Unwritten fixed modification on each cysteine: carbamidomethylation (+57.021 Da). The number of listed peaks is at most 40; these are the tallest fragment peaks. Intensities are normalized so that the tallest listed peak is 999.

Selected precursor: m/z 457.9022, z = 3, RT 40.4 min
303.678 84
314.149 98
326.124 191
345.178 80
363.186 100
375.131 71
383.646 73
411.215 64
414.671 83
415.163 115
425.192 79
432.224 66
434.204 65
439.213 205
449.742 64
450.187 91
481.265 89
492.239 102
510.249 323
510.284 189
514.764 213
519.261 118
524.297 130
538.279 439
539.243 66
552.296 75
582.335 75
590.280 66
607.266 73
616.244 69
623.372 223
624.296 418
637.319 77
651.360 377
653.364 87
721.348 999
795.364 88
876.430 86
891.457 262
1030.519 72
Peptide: VIMHGIPNFESK
Conf.: near certain
Theoretical neutral mass: 1370.7017 Da | Mass error: -12.3 ppm | Share of listed intensity explained: 69% | Bond coverage: 7 of 11 | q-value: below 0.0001 | Protein's organism: Homo sapiens | Observed mass: 1370.685 Da | Cleavage: one end was not made by the enzyme | Order not fixed by the main ion series: V1-M3, E10-K12
Annotation:
* 326.124 = internal MHG
* 345.178 = y3-H2O
* 363.186 = y3
* 439.213 = internal IMHG
* 481.265 = b4
* 492.239 = y4-H2O
* 510.249 = y4
* 510.284 = a5
* 514.764 = y9(2+)
* 538.279 = b5
* 607.266 = y5-NH3
* 623.372 = a6
* 624.296 = y5
* 651.360 = b6
* 721.348 = y6
* 891.457 = y8

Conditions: Taxonomy: Homo sapiens. The sample: material: esophagogastric junction tissue. The proteins were cleaved with trypsin. Acquired on autoflex.